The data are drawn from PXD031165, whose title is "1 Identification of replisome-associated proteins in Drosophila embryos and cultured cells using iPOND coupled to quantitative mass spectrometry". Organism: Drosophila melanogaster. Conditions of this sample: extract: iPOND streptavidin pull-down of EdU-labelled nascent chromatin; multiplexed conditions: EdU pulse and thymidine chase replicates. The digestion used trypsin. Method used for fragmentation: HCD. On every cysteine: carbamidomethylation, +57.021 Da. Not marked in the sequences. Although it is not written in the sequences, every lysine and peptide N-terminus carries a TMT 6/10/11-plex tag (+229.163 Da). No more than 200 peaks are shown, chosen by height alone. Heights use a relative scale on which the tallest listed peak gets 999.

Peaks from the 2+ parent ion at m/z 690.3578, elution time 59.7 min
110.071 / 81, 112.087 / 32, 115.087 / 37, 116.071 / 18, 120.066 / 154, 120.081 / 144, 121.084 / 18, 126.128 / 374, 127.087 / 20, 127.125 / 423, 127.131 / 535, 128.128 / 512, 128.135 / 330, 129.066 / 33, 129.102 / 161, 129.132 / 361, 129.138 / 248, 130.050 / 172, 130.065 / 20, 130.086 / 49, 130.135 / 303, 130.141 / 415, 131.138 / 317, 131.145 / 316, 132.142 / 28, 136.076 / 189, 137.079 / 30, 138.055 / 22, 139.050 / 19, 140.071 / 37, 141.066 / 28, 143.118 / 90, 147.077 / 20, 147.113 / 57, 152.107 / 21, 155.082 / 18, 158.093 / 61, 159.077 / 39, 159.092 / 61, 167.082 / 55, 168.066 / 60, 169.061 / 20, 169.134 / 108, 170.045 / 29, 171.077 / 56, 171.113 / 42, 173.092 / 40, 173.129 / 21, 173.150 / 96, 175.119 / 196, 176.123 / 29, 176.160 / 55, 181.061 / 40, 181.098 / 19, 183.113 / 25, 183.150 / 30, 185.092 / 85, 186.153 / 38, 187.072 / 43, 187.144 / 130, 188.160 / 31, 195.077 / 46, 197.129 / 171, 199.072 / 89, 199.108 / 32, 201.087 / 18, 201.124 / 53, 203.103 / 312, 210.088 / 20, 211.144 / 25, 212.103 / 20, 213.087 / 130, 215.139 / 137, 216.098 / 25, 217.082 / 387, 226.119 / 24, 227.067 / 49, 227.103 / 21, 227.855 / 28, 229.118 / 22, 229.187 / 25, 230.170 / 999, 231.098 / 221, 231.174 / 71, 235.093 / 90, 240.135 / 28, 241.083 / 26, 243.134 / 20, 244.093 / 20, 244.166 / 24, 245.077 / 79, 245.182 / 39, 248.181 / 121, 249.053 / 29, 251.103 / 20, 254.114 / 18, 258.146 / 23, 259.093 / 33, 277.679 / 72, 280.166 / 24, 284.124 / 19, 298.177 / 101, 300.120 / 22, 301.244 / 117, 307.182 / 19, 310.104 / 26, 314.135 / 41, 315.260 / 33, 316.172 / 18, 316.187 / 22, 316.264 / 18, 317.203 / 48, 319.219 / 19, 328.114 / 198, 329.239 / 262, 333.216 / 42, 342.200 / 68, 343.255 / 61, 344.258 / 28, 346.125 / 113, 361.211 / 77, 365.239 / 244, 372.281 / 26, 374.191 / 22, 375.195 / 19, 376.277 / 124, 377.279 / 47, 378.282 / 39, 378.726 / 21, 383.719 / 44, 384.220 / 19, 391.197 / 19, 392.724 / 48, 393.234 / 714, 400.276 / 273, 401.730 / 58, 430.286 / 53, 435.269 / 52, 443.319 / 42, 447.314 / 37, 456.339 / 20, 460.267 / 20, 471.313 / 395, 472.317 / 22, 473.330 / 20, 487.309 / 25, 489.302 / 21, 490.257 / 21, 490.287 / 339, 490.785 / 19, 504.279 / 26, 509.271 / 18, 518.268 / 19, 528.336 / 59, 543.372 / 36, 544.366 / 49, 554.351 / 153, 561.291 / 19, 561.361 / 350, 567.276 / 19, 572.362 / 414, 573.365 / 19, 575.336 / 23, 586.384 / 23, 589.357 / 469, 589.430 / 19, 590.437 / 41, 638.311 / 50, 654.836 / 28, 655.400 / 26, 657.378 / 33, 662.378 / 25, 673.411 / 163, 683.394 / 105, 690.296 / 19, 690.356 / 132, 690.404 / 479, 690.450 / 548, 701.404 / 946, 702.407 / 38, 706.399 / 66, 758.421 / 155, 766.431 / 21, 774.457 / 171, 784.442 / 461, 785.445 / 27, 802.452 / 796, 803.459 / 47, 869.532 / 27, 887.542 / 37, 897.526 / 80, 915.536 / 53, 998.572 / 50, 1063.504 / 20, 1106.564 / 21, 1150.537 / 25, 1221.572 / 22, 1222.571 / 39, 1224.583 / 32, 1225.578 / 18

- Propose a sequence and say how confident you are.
  VAATETITEDT
Match probability: 0.99

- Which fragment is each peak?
  120.066 y1 | 126.128 tag reporter | 127.125 tag reporter | 127.131 tag reporter | 128.128 tag reporter | 128.135 tag reporter | 129.132 tag reporter | 129.138 tag reporter | 130.135 tag reporter | 130.141 tag reporter | 131.138 tag reporter | 131.145 tag reporter | 132.142 tag reporter 13C | 217.082 y2-H2O | 230.170 cleaved tag | 231.174 cleaved tag 13C | 235.093 y2 | 298.177 TIT-H2O internal | 301.244 a1 | 316.187 TIT internal | 329.239 b1 | 346.125 y3-H2O | 372.281 a2 | 400.276 b2 | 443.319 a3 | 471.313 b3 | 472.317 b3 13C | 544.366 a4 | 554.351 b4-H2O | 572.362 b4 | 573.365 b4 13C | 673.411 a5 | 683.394 b5-H2O | 690.356 p²⁺ | 701.404 b5 | 702.407 b5 13C | 774.457 a6 | 784.442 b6-H2O | 785.445 b6-H2O 13C | 802.452 b6 | 803.459 b6 13C | 887.542 a7 | 897.526 b7-H2O | 915.536 b7 | 998.572 b8-H2O